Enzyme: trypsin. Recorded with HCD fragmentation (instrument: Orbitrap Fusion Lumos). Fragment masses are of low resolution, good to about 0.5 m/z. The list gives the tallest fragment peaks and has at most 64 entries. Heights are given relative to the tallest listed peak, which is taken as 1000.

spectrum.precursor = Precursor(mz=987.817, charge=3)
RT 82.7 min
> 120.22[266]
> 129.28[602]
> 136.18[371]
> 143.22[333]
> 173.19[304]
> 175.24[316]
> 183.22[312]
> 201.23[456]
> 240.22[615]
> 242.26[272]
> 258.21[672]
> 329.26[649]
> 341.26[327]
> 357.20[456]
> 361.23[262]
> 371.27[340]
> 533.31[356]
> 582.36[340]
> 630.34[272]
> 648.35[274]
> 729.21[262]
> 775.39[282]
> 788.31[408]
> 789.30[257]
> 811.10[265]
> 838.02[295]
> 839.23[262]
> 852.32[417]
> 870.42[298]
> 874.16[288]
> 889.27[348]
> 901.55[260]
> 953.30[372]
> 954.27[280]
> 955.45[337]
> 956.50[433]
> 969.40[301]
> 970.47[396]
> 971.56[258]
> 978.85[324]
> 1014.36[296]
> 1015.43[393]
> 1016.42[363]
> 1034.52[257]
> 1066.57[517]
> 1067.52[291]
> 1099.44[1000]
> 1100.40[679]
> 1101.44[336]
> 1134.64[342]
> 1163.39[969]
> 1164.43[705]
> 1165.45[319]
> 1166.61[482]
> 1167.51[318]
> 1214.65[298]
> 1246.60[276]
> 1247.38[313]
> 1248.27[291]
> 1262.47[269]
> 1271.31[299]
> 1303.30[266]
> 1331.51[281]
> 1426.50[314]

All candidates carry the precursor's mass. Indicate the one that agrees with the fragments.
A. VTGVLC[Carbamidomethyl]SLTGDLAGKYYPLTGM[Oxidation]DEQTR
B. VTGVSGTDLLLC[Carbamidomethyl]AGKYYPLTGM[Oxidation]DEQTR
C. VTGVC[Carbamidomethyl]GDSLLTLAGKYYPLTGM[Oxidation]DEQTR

Select A (VTGVLC[Carbamidomethyl]SLTGDLAGKYYPLTGM[Oxidation]DEQTR). Matched ions (b and y): 18 for A, 14 for B and 15 for C.

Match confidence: 99%
Peak labels: 175.24 -> y1+ +R | 533.31 -> y4+ +EQT | 648.35 -> y5+ +D | 852.32 -> y7+ +GM[Oxidation] | 953.30 -> y8+ +T | 1163.39 -> y10+ +PL | 838.02 -> y14++ | 1166.61 -> y21++ | 1246.60 -> y22++ +C[Carbamidomethyl] | 1303.30 -> y23++ +L | 201.23 -> b2+ +VT | 258.21 -> b3+ +G | 357.20 -> b4+ +V | 630.34 -> b6+ +LC[Carbamidomethyl] | 173.19 -> a2+ | 1066.57 -> y9+ or y19++ | 136.18 -> imm Y | 954.27 -> y8+ 13C | 1164.43 -> y10+ 13C